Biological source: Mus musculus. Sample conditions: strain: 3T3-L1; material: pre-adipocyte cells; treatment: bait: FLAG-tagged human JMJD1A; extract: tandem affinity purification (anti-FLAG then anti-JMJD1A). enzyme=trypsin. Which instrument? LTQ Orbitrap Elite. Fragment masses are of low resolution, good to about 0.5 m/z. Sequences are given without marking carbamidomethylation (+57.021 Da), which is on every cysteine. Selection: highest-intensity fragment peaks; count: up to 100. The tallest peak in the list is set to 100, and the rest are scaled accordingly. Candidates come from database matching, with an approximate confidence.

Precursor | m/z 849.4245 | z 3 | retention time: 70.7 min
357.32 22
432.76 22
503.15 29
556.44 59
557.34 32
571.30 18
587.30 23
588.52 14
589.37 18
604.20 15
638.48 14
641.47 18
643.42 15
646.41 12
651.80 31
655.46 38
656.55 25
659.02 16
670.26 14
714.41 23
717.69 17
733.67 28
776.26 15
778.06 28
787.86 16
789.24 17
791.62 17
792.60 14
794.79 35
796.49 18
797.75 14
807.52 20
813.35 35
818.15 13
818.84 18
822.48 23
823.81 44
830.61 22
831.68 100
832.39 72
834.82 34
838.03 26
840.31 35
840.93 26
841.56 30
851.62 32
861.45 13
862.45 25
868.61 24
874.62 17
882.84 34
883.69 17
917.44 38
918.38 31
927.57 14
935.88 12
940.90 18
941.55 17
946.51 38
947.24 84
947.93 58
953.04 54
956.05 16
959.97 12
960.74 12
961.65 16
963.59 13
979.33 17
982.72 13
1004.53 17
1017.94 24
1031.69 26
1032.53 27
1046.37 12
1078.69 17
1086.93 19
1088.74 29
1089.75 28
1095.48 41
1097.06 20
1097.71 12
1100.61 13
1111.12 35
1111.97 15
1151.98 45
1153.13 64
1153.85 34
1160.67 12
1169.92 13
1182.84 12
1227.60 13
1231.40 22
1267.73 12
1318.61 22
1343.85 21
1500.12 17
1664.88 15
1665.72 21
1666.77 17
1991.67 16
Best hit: LQQSGEAFVQDDSCVNIVAQLPK
Certainty: 90%
PTMs: only the fixed ones | Calculated mass: 2545.2483 Da | Error: +1.3 ppm | Matched intensity: 24% | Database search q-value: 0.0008 | Species: Mus musculus | Stretches of unproven order: L1-Q2, Q3-E6, S13-V15, N16-I17, P22-K23
Fragment assignments:
- 357.32: y3
- 556.44: y5
- 638.48: y6-NH3
- 643.42: b6
- 655.46: y6
- 714.41: b7
- 861.45: b8
- 882.84: y8
- 883.69: y8+i
- 917.44: y16^2
- 946.51: b17^2
- 960.74: b9
- 963.59: y9-H2O
- 1031.69: b19^2
- 1088.74: b10
- 1095.48: b20^2
- 1151.98: b21^2
- 1153.13: y21^2
- 1318.61: b12
- 1343.85: y12
- 1664.88: b15